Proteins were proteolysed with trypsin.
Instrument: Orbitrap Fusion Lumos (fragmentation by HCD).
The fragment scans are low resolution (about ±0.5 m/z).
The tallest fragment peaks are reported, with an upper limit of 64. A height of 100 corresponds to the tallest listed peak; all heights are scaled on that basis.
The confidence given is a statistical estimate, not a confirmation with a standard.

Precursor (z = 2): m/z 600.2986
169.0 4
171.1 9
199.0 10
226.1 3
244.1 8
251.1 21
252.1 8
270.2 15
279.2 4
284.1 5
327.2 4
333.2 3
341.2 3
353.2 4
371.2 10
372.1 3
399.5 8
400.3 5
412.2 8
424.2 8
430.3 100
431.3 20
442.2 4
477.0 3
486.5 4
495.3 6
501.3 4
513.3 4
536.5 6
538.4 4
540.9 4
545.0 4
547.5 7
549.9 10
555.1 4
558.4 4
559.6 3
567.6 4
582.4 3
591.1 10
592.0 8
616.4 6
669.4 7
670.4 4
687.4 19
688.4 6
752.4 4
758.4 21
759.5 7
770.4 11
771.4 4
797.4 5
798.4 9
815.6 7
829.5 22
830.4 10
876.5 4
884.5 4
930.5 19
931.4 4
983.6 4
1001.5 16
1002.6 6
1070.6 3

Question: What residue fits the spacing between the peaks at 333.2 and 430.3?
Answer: Here the gap is 97.1, a match for proline (P) with its residue mass of 97.1.

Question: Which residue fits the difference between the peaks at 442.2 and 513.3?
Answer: The gap amounts to 71.1; the matching residue is alanine (A) at residue mass 71.0.

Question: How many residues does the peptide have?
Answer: 13 residues long.

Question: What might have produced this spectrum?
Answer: TPATAAAADPGEK, probability 0.99

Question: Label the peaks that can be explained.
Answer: 171.1 (a2), 199.0 (b2), 270.2 (b3), 333.2 (y3), 353.2 (b4-18), 371.2 (b4), 372.1 (b4 M+1), 412.2 (y4-18), 424.2 (b5-18), 430.3 (y4), 431.3 (y4 M+1), 442.2 (b5), 495.3 (b6-18), 501.3 (y11^2), 513.3 (b6), 549.9 (y12^2), 591.1 (p-18^2), 616.4 (y6), 669.4 (y7-18), 687.4 (y7), 688.4 (y7 M+1), 752.4 (b9-18), 758.4 (y8), 759.5 (y8 M+1), 770.4 (b9), 771.4 (b9 M+1), 829.5 (y9), 830.4 (y9 M+1), 930.5 (y10), 931.4 (y10 M+1), 1001.5 (y11), 1002.6 (y11 M+1)

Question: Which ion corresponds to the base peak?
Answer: The signal at m/z 430.3 corresponds to y4, namely the last 4 residues (PGEK), charge 1+.

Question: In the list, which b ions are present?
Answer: b2, b3, b4, b5, b6 and b9.

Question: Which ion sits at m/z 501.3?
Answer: m/z 501.3 represents y11^2, namely the last 11 residues (ATAAAADPGEK), charge 2+.